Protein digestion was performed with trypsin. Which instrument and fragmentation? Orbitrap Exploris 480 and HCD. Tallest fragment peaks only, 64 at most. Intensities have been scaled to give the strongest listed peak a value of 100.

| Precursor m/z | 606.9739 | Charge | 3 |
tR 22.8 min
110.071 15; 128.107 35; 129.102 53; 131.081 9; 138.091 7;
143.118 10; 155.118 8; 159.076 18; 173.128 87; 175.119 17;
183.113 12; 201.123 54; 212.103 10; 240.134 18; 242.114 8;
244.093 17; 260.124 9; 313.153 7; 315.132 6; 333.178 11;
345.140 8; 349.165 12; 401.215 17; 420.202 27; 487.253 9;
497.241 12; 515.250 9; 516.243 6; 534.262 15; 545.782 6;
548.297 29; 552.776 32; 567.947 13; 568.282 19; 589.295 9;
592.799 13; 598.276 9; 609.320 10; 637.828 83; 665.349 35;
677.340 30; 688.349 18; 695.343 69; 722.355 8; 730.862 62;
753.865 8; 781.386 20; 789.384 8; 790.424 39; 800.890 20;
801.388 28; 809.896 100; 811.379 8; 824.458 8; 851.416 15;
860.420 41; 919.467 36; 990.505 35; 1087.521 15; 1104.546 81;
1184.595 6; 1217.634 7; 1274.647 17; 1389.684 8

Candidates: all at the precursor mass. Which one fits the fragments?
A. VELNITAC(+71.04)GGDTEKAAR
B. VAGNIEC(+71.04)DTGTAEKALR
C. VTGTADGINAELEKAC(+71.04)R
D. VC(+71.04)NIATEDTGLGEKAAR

VTGTADGINAELEKAC(+71.04)R (C). The number of matched b and y ions is 2 for A, 2 for B, 21 for C and 2 for D.

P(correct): 90%
Explained peaks: y1 +R 175.119; y2 +C(+71.04) 349.165; y3 +A 420.202; y4 +K 548.297; y5 +E 677.340; y6 +L 790.424; y7 +E 919.467; y8 +A 990.505; y9 +N 1104.546; y9^2 552.776; y10 +I 1217.634; y10^2 609.320; y11 +G 1274.647; y11^2 637.828; y12 +D 1389.684; y12^2 695.343; y13^2 +A 730.862; y14^2 +T 781.386; y15^2 +G 809.896; y16^2 +T 860.420; b2 +VT 201.123; y9-NH3 1087.521; y13-NH3^2 722.355; y15-H2O^2 800.890; y15-NH3^2 801.388; y16-H2O^2 851.416; b2-H2O 183.113; b3-H2O 240.134; a2 173.128; internal TG-CO 131.081; internal TG 159.076; internal TGT-H2O 242.114; internal ADG 244.093; internal TGT 260.124; internal NAE 315.132; internal GTAD 345.140